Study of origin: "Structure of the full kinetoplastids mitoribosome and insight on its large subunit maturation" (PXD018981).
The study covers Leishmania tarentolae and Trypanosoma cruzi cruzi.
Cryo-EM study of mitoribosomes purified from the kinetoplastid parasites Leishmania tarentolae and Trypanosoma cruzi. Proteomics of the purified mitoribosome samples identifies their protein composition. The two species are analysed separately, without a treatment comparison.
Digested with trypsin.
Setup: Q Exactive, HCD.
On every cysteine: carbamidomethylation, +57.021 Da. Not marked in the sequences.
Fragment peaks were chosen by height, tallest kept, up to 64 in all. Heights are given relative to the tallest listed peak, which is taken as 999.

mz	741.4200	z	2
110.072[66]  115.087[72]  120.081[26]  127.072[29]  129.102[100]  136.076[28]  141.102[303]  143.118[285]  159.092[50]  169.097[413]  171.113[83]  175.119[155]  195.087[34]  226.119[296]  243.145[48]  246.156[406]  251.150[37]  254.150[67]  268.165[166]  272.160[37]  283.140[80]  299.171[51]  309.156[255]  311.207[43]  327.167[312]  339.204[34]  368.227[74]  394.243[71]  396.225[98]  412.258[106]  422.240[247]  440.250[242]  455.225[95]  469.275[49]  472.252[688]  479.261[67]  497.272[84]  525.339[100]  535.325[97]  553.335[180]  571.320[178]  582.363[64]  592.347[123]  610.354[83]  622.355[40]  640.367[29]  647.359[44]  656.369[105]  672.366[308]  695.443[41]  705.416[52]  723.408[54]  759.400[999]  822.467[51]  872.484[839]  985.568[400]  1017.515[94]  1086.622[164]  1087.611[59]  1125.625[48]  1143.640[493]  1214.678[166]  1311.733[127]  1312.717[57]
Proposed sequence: GLPAGTLLSTVPEAR
Match probability: 99%
Competing matches: none found
PTMs: none | Elemental formula: C65H112N18O21 | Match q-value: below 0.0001 | Measured neutral mass: 1480.825 Da
Ion assignments: 141.10 is internal PA-28; 143.12 is a2; 169.10 is internal PA; 171.11 is b2; 175.12 is y1; 226.12 is internal PAG; 246.16 is y2; 254.15 is internal GTL-18; 268.17 is b3; 272.16 is internal GTL; 311.21 is a4; 327.17 is internal PAGT; 339.20 is b4; 368.23 is a5; 396.23 is b5; 440.25 is internal PAGTL; 455.23 is y4-17; 469.28 is a6; 472.25 is y4; 479.26 is b6-18; 497.27 is b6; 553.34 is internal PAGTLL; 571.32 is y5; 582.36 is a7; 592.35 is b7-18; 610.35 is b7; 647.36 is y13-18^2+; 656.37 is y13^2+; 672.37 is y6; 759.40 is y7; 872.48 is y8; 985.57 is y9; 1086.62 is y10; 1125.63 is y11-18; 1143.64 is y11; 1214.68 is y12; 1311.73 is y13